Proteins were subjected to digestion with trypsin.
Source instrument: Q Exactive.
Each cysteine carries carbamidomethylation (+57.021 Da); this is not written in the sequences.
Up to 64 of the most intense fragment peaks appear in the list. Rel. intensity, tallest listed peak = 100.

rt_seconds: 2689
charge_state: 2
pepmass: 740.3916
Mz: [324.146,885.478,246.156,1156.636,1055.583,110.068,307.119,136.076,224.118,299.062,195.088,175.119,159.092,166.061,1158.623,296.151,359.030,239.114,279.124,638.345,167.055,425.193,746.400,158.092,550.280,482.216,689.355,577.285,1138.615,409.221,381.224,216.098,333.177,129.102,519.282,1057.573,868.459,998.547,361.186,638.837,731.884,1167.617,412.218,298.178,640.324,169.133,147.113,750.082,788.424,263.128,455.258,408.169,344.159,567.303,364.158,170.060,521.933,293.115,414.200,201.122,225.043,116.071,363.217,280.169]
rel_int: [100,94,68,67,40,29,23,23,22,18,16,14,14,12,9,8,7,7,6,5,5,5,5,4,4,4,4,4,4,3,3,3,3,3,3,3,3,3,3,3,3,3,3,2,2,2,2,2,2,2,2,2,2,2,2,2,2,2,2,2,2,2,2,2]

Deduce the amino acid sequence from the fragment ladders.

The precursor m/z of 740.3916 at charge 2+ translates to a neutral mass of 1478.769 Da.

y ladder from the C-terminus, baseline water + proton = 19.018:
y1 175.119: +156.101 = R
y2 246.156: +71.037 = A
y3 361.186: +115.030 = D
y ion 689.355: +328.169 = an unassigned stretch
y ion 788.424: +99.069 = V
y ion 885.478: +97.054 = P
y ion 1055.583: +170.105 = a gap (could be A + V, or G + L/I, in either order)
y ion 1156.636: +101.053 = T
Final y -> MH+: 323.14 = a gap (could be H + W, in either order)

In the b series, reading runs from the N-terminus and begins at a proton (1.007):
b2 324.146: +323.139 = a gap (could be H + W, in either order)
b3 425.193: +101.047 = T
b4 482.216: +57.023 = G

From b 482.216, y 885.478 and the neutral mass: 113.09 = L/I

Reading, N- to C-terminus: <323.139>TGLPV<328.169>DAR (unresolved stretches are given as masses). Read L as L or I.

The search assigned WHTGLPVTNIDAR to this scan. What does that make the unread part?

WH accounts for the 323.139 gap (calc. 323.138).
TNI accounts for the 328.169 gap (calc. 328.175).
Its calculated mass is 1478.763 Da, and the precursor gives 1478.769.

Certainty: 0.99
Assigned peaks: 158.09 = y1-NH3; 159.09 = Imm-W; 175.12 = y1; 201.12 = int(VT); 216.10 = int(TN); 239.11 = int(HT); 246.16 = y2; 296.15 = a2; 298.18 = int(PVT); 324.15 = b2; 344.16 = y3-NH3; 361.19 = y3; 409.22 = int(HTGL); 412.22 = int(PVTN); 414.20 = int(NIDA); 425.19 = b3; 482.22 = b4; 519.28 = y10-H2O 2+; 577.29 = b5-H2O; 638.35 = y12-H2O 2+; 638.84 = y12-NH3 2+; 689.36 = y6; 731.88 = precursor-NH3 2+; 788.42 = y7; 868.46 = y8-NH3; 885.48 = y8; 1055.58 = y10; 1138.62 = y11-H2O; 1156.64 = y11